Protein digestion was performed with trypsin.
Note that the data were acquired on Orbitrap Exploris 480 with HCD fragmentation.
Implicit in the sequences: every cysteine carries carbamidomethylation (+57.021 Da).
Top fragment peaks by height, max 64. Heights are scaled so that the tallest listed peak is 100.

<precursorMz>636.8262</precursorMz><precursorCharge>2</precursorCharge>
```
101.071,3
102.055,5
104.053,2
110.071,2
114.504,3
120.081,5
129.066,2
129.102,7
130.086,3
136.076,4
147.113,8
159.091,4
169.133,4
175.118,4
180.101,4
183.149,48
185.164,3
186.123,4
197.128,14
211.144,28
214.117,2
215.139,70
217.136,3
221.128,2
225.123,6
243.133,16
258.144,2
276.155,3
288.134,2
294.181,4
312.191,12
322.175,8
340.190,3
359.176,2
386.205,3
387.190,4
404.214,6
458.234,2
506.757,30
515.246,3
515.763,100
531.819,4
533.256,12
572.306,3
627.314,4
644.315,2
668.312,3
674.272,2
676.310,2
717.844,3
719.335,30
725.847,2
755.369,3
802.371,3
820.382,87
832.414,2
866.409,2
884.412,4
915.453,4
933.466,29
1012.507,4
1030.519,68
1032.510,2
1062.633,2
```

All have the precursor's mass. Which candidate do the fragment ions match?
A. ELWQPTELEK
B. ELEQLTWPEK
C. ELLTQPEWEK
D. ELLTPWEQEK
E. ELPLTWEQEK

E (ELPLTWEQEK).

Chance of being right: 0.99
Assigned peaks:
101.071: Q immonium
102.055: a1
129.102: y1-H2O
130.086: y1-NH3
147.113: y1
159.091: W immonium
183.149: internal-LP-CO
211.144: internal-LP
215.139: a2
225.123: b2-H2O
243.133: b2
258.144: y2-H2O
276.155: y2
288.134: internal-TW
312.191: a3
322.175: b3-H2O
386.205: y3-H2O
387.190: y3-NH3
404.214: y3
458.234: y7-H2O++
506.757: y8-H2O++
515.246: y4-H2O
515.763: y8++
533.256: y4
572.306: y9++
627.314: internal-PLTWE
719.335: y5
755.369: internal-PLTWEQ
802.371: y6-H2O
820.382: y6
915.453: y7-H2O
933.466: y7
1012.507: y8-H2O
1030.519: y8